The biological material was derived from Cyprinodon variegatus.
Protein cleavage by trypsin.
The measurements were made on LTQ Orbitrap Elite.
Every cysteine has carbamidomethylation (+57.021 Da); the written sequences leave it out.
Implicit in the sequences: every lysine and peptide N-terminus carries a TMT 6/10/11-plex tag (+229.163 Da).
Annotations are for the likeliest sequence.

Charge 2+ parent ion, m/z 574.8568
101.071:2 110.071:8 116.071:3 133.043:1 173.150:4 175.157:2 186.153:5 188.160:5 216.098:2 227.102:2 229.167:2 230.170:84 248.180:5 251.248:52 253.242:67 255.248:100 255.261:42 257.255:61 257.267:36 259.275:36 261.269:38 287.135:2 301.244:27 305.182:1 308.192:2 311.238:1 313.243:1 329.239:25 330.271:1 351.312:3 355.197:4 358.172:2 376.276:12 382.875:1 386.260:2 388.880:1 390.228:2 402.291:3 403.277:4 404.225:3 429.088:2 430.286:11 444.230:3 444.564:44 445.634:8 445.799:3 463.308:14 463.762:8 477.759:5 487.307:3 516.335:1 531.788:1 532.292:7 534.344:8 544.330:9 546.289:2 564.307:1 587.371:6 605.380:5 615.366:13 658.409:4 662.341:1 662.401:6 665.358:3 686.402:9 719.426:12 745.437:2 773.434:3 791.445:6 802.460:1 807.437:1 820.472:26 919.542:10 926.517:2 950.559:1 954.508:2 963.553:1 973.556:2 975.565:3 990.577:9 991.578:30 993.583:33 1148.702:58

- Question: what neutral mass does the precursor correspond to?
  That works out to 1147.699 Da: (m/z − 1.00728) × 2.

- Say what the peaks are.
  * 230.170 = tag ion
* 301.244 = a1
* 329.239 = b1
* 376.276 = y1
* 402.291 = a2
* 430.286 = b2
* 463.308 = y2
* 487.307 = b3
* 516.335 = y3-H2O
* 534.344 = y3
* 544.330 = b4
* 587.371 = y4-H2O
* 605.380 = y4
* 615.366 = b5
* 658.409 = a6
* 662.401 = y5
* 686.402 = b6
* 719.426 = y6
* 745.437 = a7
* 773.434 = b7
* 802.460 = y7-H2O
* 820.472 = y7
* 1148.702 = prec

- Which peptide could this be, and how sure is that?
  VTGGAASK
Probability correct: 0.99
Runners-up: none

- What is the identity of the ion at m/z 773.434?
  The peak at m/z 773.434 belongs to b7, i.e. the first 7 residues (VTGGAAS), charge 1+.

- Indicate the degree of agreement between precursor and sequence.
  From the calculated m/z, 574.8556, an error of +2.1 ppm follows.

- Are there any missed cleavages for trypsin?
  Zero missed sites.